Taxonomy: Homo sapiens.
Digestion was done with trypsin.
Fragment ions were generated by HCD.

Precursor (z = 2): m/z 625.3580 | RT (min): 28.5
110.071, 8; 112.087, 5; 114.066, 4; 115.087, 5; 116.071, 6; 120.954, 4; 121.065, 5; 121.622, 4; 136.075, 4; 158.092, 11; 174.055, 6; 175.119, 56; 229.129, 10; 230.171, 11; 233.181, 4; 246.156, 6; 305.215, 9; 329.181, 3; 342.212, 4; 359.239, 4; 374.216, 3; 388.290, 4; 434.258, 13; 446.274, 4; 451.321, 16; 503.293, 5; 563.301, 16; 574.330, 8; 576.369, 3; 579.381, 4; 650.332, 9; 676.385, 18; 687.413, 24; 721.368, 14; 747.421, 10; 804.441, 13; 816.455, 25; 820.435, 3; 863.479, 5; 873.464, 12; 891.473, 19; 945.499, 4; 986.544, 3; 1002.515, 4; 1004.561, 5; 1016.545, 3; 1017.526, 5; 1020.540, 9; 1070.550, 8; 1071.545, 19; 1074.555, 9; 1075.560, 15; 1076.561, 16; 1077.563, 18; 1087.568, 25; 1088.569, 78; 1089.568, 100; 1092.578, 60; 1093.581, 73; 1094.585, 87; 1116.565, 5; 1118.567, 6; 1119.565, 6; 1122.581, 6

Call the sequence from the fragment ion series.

The precursor sits at m/z 625.3580 with charge 2+, so the neutral mass is 1248.701 Da.

y ions read from the C-terminal end; the starting point is water plus a proton (19.018):
y1 175.119: +156.101 = R
y2 246.156: +71.037 = A
y3 359.239: +113.083 = L/I
y4 446.274: +87.035 = S
y5 503.293: +57.019 = G
y6 574.330: +71.037 = A
y7 687.413: +113.083 = L/I
y8 816.455: +129.042 = E
From the final y ion to the whole peptide (MH+): 433.25 = E with the terminal +304.21

b series, N-terminal residue first, counted from a proton (1.007):
b1 434.258: +433.251 = E with the terminal +304.21
b2 563.301: +129.043 = E
b3 676.385: +113.084 = L/I
b4 747.421: +71.036 = A
b5 804.441: +57.020 = G
b6 891.473: +87.032 = S
b7 1004.561: +113.088 = L/I
How far from the last b ion to MH+ minus water? 227.14 = a gap that may be A + R, or L/I + N, or Q + V (this step gives no order)

(tmtpro)-EELAGSLAR, calculated mass 1248.700 Da, is the peptide that was matched. The masses do not tell L from I, so that choice is not read from the ladders.

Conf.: very strong, 99%
Assigned peaks: 112.087 [immonium R-NH3], 158.092 [y1-NH3], 175.119 [y1], 229.129 [y2-NH3], 246.156 [y2], 305.215 [intact tag], 329.181 [int. LAGS], 342.212 [y3-NH3], 359.239 [y3], 434.258 [b1], 446.274 [y4], 503.293 [y5], 563.301 [b2], 574.330 [y6], 676.385 [b3], 687.413 [y7], 747.421 [b4], 804.441 [b5], 816.455 [y8], 863.479 [a6], 873.464 [b6-H2O], 891.473 [b6], 986.544 [b7-H2O], 1004.561 [b7]